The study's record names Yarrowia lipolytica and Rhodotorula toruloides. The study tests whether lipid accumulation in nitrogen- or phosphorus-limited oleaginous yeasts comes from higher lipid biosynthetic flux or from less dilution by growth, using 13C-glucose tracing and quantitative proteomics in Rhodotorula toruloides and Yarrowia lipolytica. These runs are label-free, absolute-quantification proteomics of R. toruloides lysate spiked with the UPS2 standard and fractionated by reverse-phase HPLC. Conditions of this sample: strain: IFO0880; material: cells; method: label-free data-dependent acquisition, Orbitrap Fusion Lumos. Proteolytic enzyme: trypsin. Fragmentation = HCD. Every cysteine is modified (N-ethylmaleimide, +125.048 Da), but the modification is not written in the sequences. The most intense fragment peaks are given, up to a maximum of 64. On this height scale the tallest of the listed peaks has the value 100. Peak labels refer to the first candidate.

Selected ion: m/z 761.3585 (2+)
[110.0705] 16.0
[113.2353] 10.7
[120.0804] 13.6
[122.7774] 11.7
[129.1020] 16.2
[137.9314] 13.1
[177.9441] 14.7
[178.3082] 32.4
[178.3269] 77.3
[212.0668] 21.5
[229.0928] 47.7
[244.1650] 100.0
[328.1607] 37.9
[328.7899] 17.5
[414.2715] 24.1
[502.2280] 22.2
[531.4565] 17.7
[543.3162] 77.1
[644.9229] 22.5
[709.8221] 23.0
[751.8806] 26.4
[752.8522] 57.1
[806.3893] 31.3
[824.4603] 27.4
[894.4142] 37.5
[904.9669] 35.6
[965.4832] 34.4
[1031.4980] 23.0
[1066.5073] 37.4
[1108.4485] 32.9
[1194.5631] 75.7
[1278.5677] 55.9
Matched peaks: 244.1650 -> y2, 414.2715 -> y4, 894.4142 -> y7, 1066.5073 -> y9, 1194.5631 -> y10, 229.0928 -> b2, 328.1607 -> b3, 1108.4485 -> b9, 1278.5677 -> b11, 129.1020 -> y1-H2O, 212.0668 -> b2-NH3, 752.8522 -> prec-NH3(2+), 110.0705 -> immonium H
Assignment: NNVQTAHCDVAPK
Posterior probability: 99%
Calculated monoisotopic mass: 1520.7042 Da
Matched intensity: 51%
Peptide ends: one end was not made by the enzyme
Order not fixed by the main ion series: T5-A6, H7-D9, V10-A11, P12-K13